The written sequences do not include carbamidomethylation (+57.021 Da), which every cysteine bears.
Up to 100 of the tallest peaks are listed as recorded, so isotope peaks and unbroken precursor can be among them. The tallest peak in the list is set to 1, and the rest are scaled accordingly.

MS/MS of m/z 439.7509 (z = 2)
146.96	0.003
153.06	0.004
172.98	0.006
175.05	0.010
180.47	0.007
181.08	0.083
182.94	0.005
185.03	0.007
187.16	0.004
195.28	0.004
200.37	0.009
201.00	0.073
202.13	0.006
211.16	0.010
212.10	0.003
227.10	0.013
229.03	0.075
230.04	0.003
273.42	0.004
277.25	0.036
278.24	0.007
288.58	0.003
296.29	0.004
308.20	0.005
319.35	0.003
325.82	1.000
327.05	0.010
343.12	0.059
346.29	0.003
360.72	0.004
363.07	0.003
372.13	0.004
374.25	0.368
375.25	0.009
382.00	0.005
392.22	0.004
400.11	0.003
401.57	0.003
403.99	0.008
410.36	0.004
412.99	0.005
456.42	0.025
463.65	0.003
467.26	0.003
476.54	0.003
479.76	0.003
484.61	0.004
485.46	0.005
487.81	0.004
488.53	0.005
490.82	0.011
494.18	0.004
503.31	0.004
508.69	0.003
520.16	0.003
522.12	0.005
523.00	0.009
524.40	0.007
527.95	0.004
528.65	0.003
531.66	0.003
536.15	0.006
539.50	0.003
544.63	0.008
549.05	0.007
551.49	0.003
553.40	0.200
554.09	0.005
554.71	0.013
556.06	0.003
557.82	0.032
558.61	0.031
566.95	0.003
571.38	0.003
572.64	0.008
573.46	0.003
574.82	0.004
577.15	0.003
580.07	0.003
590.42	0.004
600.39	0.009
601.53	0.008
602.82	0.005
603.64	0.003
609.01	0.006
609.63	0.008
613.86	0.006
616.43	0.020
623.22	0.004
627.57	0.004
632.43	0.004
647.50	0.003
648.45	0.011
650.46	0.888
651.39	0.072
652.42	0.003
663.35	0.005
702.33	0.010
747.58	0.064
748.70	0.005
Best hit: MPPPLPAR (prob. 99%)
Calculated monoisotopic mass: 877.4844 Da
Error: +3.2 ppm
Explained intensity: 80%
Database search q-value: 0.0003
Order not shown by the fragments: P6-R8
Marked peaks:
- 343.12: y3
- 456.42: y4
- 553.40: y5
- 277.25: y5^2+
- 650.46: y6
- 325.82: y6^2+
- 747.58: y7
- 374.25: y7^2+
- 201.00: a2
- 651.39: y6 M+1
- 748.70: y7 M+1

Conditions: The analysed material came from Bos taurus. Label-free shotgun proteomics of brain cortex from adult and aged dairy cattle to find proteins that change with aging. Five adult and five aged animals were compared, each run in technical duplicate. Experimental condition: material: brain cortex; health: healthy; treatment: adult (7-12 years). Peptides were generated by digestion with trypsin. Spectra from LTQ Orbitrap, fragmentation method CID. The fragment scans are low resolution (about ±0.5 m/z).